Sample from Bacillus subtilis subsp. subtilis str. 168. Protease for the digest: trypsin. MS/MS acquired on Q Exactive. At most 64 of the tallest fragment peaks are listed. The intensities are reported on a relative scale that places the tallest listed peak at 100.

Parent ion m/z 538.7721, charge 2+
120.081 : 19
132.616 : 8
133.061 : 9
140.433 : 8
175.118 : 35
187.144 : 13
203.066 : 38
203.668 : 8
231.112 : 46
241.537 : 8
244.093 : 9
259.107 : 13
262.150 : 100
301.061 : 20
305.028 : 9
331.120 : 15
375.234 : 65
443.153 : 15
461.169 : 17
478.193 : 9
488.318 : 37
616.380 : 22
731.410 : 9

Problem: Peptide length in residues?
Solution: 9 amino acid residues.

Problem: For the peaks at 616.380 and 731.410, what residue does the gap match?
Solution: The difference is 115.030, which corresponds to aspartate (D), residue mass 115.027.

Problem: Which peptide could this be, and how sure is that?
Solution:
1. [-17.0265]-QFSDQLLSR (0.99)

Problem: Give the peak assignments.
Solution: 175.118 (y1), 262.150 (y2), 375.234 (y3), 488.318 (y4), 616.380 (y5), 731.410 (y6), 259.107 (b2), 461.169 (b4), 443.153 (b4-H2O), 231.112 (a2), 203.066 (internal SD), 244.093 (internal DQ), 478.193 (internal FSDQ), 120.081 (immonium F)

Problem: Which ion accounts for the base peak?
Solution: Peak m/z 262.150 -> y2: the last 2 residues (SR), charge 1+.